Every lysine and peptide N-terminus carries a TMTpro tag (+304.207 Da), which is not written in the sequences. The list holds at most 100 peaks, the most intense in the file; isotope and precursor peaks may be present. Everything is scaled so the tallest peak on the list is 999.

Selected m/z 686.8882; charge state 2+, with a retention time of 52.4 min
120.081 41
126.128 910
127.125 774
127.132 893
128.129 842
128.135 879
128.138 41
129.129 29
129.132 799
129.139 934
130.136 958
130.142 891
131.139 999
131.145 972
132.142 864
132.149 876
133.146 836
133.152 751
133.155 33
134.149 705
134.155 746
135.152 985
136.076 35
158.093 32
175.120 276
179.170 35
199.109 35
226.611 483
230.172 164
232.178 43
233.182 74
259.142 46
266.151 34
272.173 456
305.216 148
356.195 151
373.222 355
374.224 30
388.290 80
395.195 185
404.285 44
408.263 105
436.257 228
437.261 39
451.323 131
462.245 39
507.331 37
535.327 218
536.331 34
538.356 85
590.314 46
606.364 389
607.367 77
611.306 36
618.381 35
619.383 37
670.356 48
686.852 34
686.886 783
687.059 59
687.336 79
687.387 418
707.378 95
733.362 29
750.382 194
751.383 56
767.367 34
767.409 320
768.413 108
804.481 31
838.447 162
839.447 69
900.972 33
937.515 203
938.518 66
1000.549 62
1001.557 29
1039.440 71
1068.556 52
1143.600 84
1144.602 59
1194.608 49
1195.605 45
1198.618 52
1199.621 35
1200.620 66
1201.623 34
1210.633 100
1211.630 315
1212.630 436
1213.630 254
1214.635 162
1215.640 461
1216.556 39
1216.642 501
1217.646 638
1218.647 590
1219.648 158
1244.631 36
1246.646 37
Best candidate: MVAPPAEPTR
Match probability: 99%
Modifications: only the fixed ones; Molecular formula: C54[13C]7H102N14[15N]2O17S; Calculated monoisotopic mass: 1371.7505 Da; Precursor mass error: +8.3 ppm; Backbone bonds with an ion: 6 of 9; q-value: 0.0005; Organism: Mus musculus; Neutral mass: 1371.762 Da; Residues the ladder does not order: P5-E7, P8-T9
Interpreted peaks:
y1	175.120
y3	373.222
y6	670.356
y7	767.409
y8	838.447
y9	937.515
b1	436.257
b2	535.327
b3	606.364
b7	1000.549
y1-NH3	158.093
y2-NH3	259.142
y3-NH3	356.195
y7-NH3	750.382
a1	408.263
a2	507.331
precursor^2	686.886
int. APP	266.151
int. PPAE	395.195
tag ion	305.216
reporter	126.128
reporter	127.125
reporter	127.132
reporter	128.129
reporter	128.135
reporter	128.138
reporter	129.129
reporter	129.132
reporter	129.139
reporter	130.136
reporter	130.142
reporter	131.139
reporter	131.145
reporter	132.142
reporter	132.149
reporter	133.146
reporter	133.152
reporter	133.155
reporter	134.149
reporter	134.155
reporter	135.152
y3+i	374.224
b1+i	437.261
b2+i	536.331
b3+i	607.367
precursor^2+i	687.387
y7-NH3+i	751.383
y7+i	768.413
y8+i	839.447
y9+i	938.518
b7+i	1001.557

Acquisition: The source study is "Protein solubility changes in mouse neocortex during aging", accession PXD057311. In terms of species, the sample is from Mus musculus. Sample details: run type: fraction series; material: neocortex; fraction: basic pH fraction 64. The digesting enzyme was trypsin. Instrument used: Orbitrap Exploris 480. Fragmentation used: HCD.